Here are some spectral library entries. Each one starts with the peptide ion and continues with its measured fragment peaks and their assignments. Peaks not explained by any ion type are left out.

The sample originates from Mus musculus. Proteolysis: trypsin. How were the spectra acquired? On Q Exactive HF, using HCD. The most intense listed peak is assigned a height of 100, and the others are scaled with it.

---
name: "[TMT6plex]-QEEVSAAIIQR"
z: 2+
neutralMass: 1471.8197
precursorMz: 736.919
ms2:
  - [158.093, 7, "y1-NH3"]
  - [175.119, 28, "y1"]
  - [230.170, 100, "tag ion"]
  - [286.151, 6, "y2-NH3"]
  - [330.234, 6, "a1"]
  - [358.228, 16, "b1"]
  - [487.271, 15, "b2"]
  - [616.316, 7, "b3"]
  - [715.382, 14, "b4"]
  - [784.403, 5, "b5-H2O"]
  - [857.522, 6, "y8"]
  - [873.451, 8, "b6"]
  - [944.487, 17, "b7"]
  - [1115.609, 5, "y10"]
Assignment confidence: 99%

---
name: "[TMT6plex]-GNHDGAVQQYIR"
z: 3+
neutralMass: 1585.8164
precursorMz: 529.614
ms2:
  - [136.076, 60, "imm(Y)"]
  - [158.092, 15, "y1-NH3"]
  - [175.119, 62, "y1"]
  - [228.134, 12, "VQ internal"]
  - [230.170, 86, "tag ion"]
  - [269.651, 15, "b3++"]
  - [287.191, 14, "b1"]
  - [292.129, 10, "QY internal"]
  - [318.650, 13, "b4-NH3++"]
  - [327.164, 48, "b4++"]
  - [355.675, 43, "b5++"]
  - [373.240, 31, "a2"]
  - [391.194, 11, "b6++"]
  - [401.234, 100, "b2"]
  - [451.266, 14, "y3"]
  - [510.298, 7, "a3"]
  - [579.325, 13, "y4"]
  - [690.356, 13, "y5-NH3"]
  - [707.383, 18, "y5"]
  - [806.452, 7, "y6"]
  - [934.508, 11, "y8"]
Assignment confidence: 99%

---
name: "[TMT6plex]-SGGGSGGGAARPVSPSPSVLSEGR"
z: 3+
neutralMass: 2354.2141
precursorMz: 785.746
ms2:
  - [157.097, 9, "SP-CO internal"]
  - [158.092, 22, "y1-NH3"]
  - [175.119, 34, "y1"]
  - [185.092, 15, "SP internal"]
  - [215.114, 19, "y2-NH3"]
  - [230.170, 100, "tag ion"]
  - [232.140, 61, "y2"]
  - [266.150, 9, "PVS-H2O internal"]
  - [284.160, 18, "PVS internal"]
  - [289.207, 14, "a1"]
  - [317.202, 17, "b1"]
  - [448.214, 11, "y4"]
  - [561.299, 9, "y5"]
  - [632.320, 11, "b6"]
  - [746.363, 27, "b8"]
  - [817.400, 23, "b9"]
  - [844.452, 19, "y8"]
  - [1027.512, 21, "b11-NH3"]
  - [1028.537, 27, "y10"]
  - [1115.566, 9, "y11"]
  - [1311.688, 30, "y13"]
  - [1312.694, 44, "y13 iso1"]
Assignment confidence: 99%

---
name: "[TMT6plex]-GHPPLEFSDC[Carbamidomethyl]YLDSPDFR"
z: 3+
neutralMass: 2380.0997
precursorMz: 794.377
ms2:
  - [120.081, 16, "imm(F)"]
  - [136.076, 19, "imm(Y)"]
  - [158.092, 5, "y1-NH3"]
  - [175.119, 19, "y1"]
  - [183.149, 6, "PL-CO internal"]
  - [211.145, 3, "PL internal"]
  - [213.087, 4, "PD internal"]
  - [230.171, 19, "tag ion"]
  - [287.191, 24, "b1"]
  - [308.197, 5, "PPL internal"]
  - [322.187, 79, "y2"]
  - [340.187, 11, "PLE internal"]
  - [366.224, 4, "b5++"]
  - [396.255, 28, "a2"]
  - [424.250, 100, "b2"]
  - [430.746, 5, "b6++"]
  - [437.239, 11, "PPLE internal"]
  - [517.240, 4, "y4-NH3"]
  - [521.304, 3, "b3"]
  - [621.299, 25, "y5"]
  - [736.327, 3, "y6"]
  - [849.409, 6, "y7"]
  - [860.481, 4, "b6"]
  - [1012.469, 4, "y8"]
Assignment confidence: 99%

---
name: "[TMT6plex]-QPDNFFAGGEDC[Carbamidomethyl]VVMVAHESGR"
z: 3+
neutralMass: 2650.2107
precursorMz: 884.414
ms2:
  - [120.081, 100, "imm(F)"]
  - [133.043, 5, "imm(C(cam))"]
  - [187.071, 10, "GE internal"]
  - [203.121, 6, "VM-CO internal"]
  - [209.104, 14, "AH internal"]
  - [230.170, 28, "tag ion"]
  - [231.116, 5, "VM internal"]
  - [232.111, 6, "C[Carbamidomethyl]V-CO internal"]
  - [244.093, 4, "GGE internal"]
  - [245.077, 4, "ED internal"]
  - [260.106, 6, "C[Carbamidomethyl]V internal"]
  - [267.109, 5, "HE internal"]
  - [276.065, 10, "DC[Carbamidomethyl] internal"]
  - [319.172, 23, "y3"]
  - [327.130, 6, "PDN internal"]
  - [330.233, 15, "a1"]
  - [358.228, 56, "b1"]
  - [359.120, 12, "GGED internal"]
  - [448.215, 14, "y4"]
  - [570.309, 21, "b3"]
  - [585.273, 16, "y5"]
  - [656.311, 35, "y6"]
  - [684.351, 43, "b4"]
  - [755.381, 18, "y7"]
  - [803.426, 19, "a5"]
  - [831.419, 39, "b5"]
  - [886.421, 22, "y8"]
  - [950.495, 10, "a6"]
  - [978.489, 17, "b6"]
  - [985.487, 21, "y9"]
  - [1049.524, 11, "b7"]
  - [1050.526, 12, "b7 iso1"]
  - [1084.556, 6, "y10"]
  - [1244.587, 5, "y11"]
Assignment confidence: 99%

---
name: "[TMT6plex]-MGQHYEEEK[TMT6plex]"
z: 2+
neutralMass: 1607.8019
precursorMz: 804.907
ms2:
  - [230.170, 100, "tag ion"]
  - [273.134, 5, "HY-CO internal"]
  - [301.129, 7, "HY internal"]
  - [323.146, 8, "GQH internal"]
  - [333.215, 14, "a1"]
  - [361.210, 17, "b1"]
  - [376.275, 24, "y1"]
  - [418.232, 19, "b2"]
  - [505.318, 17, "y2"]
  - [518.296, 23, "a3"]
  - [546.291, 33, "b3"]
  - [616.351, 4, "y3-H2O"]
  - [634.361, 15, "y3"]
  - [655.355, 24, "a4"]
  - [683.350, 26, "b4"]
  - [745.393, 4, "y4-H2O"]
  - [763.404, 18, "y4"]
  - [818.419, 9, "a5"]
  - [846.414, 9, "b5"]
  - [926.467, 22, "y5"]
  - [947.461, 4, "a6"]
  - [975.456, 12, "b6"]
  - [1063.526, 9, "y6"]
  - [1104.498, 8, "b7"]
  - [1233.538, 5, "b8"]
  - [1248.607, 4, "y8"]
Assignment confidence: 99%